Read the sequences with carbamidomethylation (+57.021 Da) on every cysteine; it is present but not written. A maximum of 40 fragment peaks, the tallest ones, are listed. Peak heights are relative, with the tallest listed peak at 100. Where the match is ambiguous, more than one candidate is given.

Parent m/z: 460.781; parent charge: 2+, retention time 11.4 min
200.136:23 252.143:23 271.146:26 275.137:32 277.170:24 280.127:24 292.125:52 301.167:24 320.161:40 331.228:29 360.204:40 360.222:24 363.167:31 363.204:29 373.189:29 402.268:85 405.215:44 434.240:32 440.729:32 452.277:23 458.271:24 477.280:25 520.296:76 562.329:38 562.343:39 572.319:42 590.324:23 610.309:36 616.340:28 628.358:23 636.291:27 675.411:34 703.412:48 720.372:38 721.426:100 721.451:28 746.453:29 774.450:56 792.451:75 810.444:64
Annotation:
b2 200.136
AYG internal 292.125
y3 331.228
b3 363.204
y4 402.268
parent-NH3++ 452.277
a6 562.329
b6-H2O 572.319
b6 590.324
a7 675.411
b7 703.412
y7 721.426
a8 746.453
b8 774.450
y8 792.451
Candidates:
* KAYGVALAK | almost certain
PTMs: none | Formula: C43H73N11O11 | Share of listed intensity explained: 45% | Bond coverage: 7 of 8 | Observed mass: 919.547 Da | Order not fixed by the main ion series: G4-V5

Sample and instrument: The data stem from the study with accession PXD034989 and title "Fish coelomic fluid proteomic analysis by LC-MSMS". Protease: trypsin. The instrument used was timsTOF Pro.